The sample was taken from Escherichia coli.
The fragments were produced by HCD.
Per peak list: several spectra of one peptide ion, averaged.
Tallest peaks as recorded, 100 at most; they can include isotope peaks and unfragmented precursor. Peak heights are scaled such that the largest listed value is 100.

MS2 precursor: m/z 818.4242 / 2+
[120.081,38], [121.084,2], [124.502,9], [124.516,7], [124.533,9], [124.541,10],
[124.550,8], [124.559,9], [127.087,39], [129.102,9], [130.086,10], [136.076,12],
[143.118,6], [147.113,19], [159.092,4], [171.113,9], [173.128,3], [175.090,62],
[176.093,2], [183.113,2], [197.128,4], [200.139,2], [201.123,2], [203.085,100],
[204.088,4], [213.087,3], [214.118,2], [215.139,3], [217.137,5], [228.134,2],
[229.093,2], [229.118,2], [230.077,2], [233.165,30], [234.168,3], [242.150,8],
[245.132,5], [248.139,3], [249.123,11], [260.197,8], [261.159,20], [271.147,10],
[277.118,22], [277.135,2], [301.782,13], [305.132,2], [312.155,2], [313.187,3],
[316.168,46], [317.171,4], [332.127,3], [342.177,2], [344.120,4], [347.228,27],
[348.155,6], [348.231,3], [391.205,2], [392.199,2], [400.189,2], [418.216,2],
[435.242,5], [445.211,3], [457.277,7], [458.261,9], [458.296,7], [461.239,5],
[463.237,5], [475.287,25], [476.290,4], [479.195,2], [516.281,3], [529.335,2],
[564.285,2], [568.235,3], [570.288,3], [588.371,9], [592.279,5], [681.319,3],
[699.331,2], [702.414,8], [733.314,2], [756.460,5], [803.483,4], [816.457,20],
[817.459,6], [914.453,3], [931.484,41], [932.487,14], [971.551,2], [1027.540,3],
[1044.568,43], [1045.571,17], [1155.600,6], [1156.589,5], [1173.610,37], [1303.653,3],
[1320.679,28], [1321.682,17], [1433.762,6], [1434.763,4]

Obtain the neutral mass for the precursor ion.
Using (m/z − 1.00728) × 2, the mass is 1634.834 Da.

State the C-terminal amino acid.
The residue is lysine (K).

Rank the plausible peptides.
AMLFELDNNIQSLK (confidence 99%)

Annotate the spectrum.
| m/z | ion |
|---|---|
| 120.081 | imm F |
| 121.084 | imm F isotope |
| 129.102 | y1-H2O |
| 130.086 | y1-NH3 |
| 147.113 | y1 |
| 173.128 | internal SL-CO |
| 175.090 | a2 |
| 176.093 | a2 isotope |
| 183.113 | internal SL-H2O |
| 200.139 | internal NI-CO |
| 201.123 | internal SL |
| 203.085 | b2 |
| 204.088 | b2 isotope |
| 217.137 | internal ML-CO |
| 228.134 | internal NI |
| 229.093 | internal NN |
| 229.118 | internal LD |
| 230.077 | internal DN |
| 233.165 | internal LF-CO |
| 234.168 | internal LF-CO isotope |
| 242.150 | internal IQ |
| 245.132 | internal ML |
| 249.123 | internal FE-CO |
| 260.197 | y2 |
| 261.159 | internal LF |
| 277.118 | internal FE |
| 316.168 | b3 |
| 317.171 | b3 isotope |
| 342.177 | internal NNI |
| 344.120 | internal DNN |
| 347.228 | y3 |
| 348.231 | y3 isotope |
| 392.199 | internal MLF |
| 435.242 | a4 |
| 457.277 | y4-H2O |
| 458.261 | y4-NH3 |
| 463.237 | b4 |
| 475.287 | y4 |
| 476.290 | y4 isotope |
| 564.285 | a5 |
| 588.371 | y5 |
| 592.279 | b5 |
| 702.414 | y6 |
| 816.457 | y7 |
| 817.459 | y7 isotope |
| 914.453 | y8-NH3 |
| 931.484 | y8 |
| 932.487 | y8 isotope |
| 1027.540 | y9-NH3 |
| 1044.568 | y9 |
| 1045.571 | y9 isotope |
| 1155.600 | y10-H2O |
| 1156.589 | y10-H2O isotope |
| 1173.610 | y10 |
| 1303.653 | y11-NH3 |
| 1320.679 | y11 |
| 1321.682 | y11 isotope |
| 1433.762 | y12 |
| 1434.763 | y12 isotope |